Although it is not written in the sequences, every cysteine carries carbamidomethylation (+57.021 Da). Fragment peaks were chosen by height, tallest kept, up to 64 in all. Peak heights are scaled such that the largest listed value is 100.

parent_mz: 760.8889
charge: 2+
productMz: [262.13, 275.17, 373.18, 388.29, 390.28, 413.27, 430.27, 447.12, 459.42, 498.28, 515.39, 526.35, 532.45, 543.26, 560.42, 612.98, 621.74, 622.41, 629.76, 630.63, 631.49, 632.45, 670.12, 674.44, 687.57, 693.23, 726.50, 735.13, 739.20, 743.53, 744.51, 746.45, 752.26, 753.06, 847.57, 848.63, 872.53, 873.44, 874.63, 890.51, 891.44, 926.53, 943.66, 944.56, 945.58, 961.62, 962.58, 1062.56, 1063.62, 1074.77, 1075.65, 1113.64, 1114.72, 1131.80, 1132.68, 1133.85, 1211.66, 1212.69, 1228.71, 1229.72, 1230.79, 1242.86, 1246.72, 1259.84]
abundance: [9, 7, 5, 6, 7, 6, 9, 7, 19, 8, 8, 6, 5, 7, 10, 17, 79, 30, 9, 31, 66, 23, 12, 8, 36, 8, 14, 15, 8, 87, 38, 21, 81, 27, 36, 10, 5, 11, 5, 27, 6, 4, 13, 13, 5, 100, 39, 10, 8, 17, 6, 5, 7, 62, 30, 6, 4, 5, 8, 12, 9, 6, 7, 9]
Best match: FNQGINTDGDALKK - very strong, 99%
Formula: C65H105N19O23; Matched intensity: 66%; Backbone bonds with an ion: 11 of 13; Source protein: 5-methyltetrahydrofolate-homocysteine methyltransferase (metH, A0A0H3KAS5); Protein positions: 445-458; Protein's organism: Staphylococcus aureus; Residues the ladder does not order: G9-D10
Assigned peaks: b2 at 262.13, y2 at 275.17, b3-NH3 at 373.18, y3 at 388.29, b3 at 390.28, b4-NH3 at 430.27, y4 at 459.42, a5 at 532.45, b5-NH3 at 543.26, b5 at 560.42, y12++ at 630.63, y6 at 631.49, y6 isotope at 632.45, b6 at 674.44, y13++ at 687.57, y7 at 746.45, precursor-H2O++ at 752.26, y8 at 847.57, y8 isotope at 848.63, b8-H2O at 872.53, b8-NH3 at 873.44, b8-NH3 isotope at 874.63, b8 at 890.51, b8 isotope at 891.44, y9-H2O at 943.66, y9 at 961.62, y9 isotope at 962.58, b10 at 1062.56, b10 isotope at 1063.62, y10 at 1074.77, y10 isotope at 1075.65, y11-H2O at 1113.64, y11-NH3 at 1114.72, y11 at 1131.80, y11 isotope at 1132.68, b12-H2O at 1228.71, b12-NH3 at 1229.72, b12-NH3 isotope at 1230.79, y12-NH3 at 1242.86, b12 at 1246.72, y12 at 1259.84

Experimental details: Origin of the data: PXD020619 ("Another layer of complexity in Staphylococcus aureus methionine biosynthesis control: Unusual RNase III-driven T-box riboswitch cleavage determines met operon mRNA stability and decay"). This one is from Staphylococcus aureus subsp. aureus str. Newman. The sample: strain: Newman; material: cells; medium: chemically defined medium without methionine; treatment: methionine addition after methionine deprivation; dose: 10 mM methionine. Proteolysis: trypsin. Fragments were measured at unit resolution, so match them within 0.5 m/z.